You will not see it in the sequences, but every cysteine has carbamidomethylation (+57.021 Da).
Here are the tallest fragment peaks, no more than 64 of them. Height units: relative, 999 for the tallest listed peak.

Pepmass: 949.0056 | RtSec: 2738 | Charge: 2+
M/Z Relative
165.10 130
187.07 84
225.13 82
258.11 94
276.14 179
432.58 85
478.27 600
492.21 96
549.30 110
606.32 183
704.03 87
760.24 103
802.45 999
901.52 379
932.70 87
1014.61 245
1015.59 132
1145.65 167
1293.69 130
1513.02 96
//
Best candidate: LSFQEFMIVPVGAPSFK
Estimated probability: 90%
Elemental formula: C91H137N19O23S
Bonds covered: 7 of 16
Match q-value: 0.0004
Residues whose order the peaks leave open: L1-F6, P10-V11, P14-K17
Identified fragments: internal QE at 258.11, internal FQ at 276.14, y(4) at 478.27, internal SFQE at 492.21, y(5) at 549.30, y(6) at 606.32, y(8) at 802.45, y(9) at 901.52, y(10) at 1014.61, y(11) at 1145.65

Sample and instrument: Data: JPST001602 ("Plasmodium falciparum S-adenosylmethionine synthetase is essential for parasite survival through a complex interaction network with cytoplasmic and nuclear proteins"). Sample details: organism: Plasmodium falciparum; strain: NF54; extract: streptavidin pull-down of biotinylated proteins; method: nanoLC-MS/MS Orbitrap Exploris 480 DDA positive mode. The digestion used trypsin. Fragmentation was carried out by HCD.